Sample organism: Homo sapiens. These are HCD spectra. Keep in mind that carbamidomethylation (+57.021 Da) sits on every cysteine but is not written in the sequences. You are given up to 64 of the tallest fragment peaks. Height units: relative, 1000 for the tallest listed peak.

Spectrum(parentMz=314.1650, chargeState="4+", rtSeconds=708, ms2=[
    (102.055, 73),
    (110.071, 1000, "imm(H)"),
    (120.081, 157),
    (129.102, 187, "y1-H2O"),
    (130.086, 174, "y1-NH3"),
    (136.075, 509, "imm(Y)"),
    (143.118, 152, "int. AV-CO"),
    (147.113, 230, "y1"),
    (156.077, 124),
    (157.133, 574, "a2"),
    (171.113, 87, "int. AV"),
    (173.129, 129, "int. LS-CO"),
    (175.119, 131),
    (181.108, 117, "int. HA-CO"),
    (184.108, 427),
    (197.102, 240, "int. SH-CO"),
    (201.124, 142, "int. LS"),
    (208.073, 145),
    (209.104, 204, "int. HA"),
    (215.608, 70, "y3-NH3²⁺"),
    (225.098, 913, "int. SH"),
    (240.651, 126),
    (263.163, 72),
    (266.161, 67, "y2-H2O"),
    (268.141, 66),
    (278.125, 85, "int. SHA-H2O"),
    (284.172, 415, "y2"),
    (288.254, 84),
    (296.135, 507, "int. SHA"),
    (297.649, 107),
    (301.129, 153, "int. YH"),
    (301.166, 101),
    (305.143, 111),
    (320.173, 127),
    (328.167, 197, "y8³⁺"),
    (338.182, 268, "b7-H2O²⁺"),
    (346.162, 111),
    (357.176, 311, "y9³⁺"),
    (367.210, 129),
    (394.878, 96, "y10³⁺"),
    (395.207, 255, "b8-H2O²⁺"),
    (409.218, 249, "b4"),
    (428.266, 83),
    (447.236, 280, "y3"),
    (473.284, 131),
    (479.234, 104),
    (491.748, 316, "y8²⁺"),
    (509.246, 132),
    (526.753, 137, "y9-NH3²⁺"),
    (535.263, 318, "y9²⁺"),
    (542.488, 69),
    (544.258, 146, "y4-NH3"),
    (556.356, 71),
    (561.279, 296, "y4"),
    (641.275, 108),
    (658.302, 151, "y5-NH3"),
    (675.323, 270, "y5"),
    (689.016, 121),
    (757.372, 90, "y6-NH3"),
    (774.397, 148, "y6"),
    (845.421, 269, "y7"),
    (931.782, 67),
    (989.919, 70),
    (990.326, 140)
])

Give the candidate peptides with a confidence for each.
ALSHAVNNYHK [99%]

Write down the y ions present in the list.
y1, y2, y3, y4, y5, y6, y7, y8, y9 and y10.

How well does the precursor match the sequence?
A theoretical m/z of 314.1651 puts the error at -0.3 ppm.